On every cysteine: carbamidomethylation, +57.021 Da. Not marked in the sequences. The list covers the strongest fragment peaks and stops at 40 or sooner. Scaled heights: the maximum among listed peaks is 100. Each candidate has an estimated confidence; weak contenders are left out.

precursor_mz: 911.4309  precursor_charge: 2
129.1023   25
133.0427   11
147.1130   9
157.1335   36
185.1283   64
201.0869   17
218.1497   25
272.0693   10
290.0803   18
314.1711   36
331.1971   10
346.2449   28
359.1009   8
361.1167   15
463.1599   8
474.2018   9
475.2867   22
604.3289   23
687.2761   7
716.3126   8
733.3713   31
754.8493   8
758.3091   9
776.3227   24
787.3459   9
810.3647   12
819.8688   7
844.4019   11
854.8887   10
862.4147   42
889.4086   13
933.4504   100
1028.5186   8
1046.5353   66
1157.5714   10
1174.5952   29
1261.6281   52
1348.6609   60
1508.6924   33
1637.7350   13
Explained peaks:
mz,ion
147.1130,y1 +K
218.1497,y2 +A
346.2449,y3 +K
475.2867,y4 +E
604.3289,y5 +E
733.3713,y6 +E
862.4147,y7 +E
933.4504,y8 +A
1046.5353,y9 +L
1174.5952,y10 +Q
1261.6281,y11 +S
1348.6609,y12 +S
1508.6924,y13 +C
754.8493,y13(2+)
1637.7350,y14 +E
854.8887,y15(2+) +A
185.1283,b2 +IA
314.1711,b3 +E
474.2018,b4 +C
776.3227,b7 +SSQ
889.4086,b8 +L
129.1023,y1-H2O
844.4019,y7-H2O
1028.5186,y9-H2O
1157.5714,y10-NH3
810.3647,y14-H2O(2+)
758.3091,b7-H2O
157.1335,a2
201.0869,internal AE
272.0693,internal EC-H2O
290.0803,internal EC
361.1167,internal AEC
463.1599,internal CSSQ
133.0427,imm. C(cam)
Ranking: {"IAECSSQLAEEEEKAK": "99%"}
Formula: C74H124N20O31S; Mass error: +0.6 ppm; Explained intensity: 95%; Backbone bonds with an ion: 15 of 15; Protein: Myosin-10 (Myh10, Q61879); Position in protein: 1008-1023; Measured neutral mass: 1820.847 Da; Order not shown by the fragments: none

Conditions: The sample is from Mus musculus. Sample details: material: whole brain lysate immunoprecipitate; treatment: control IgG IP; extract: gel plug in-gel tryptic digest. Digestion was done with trypsin. The mass spectrometer was Q Exactive Plus.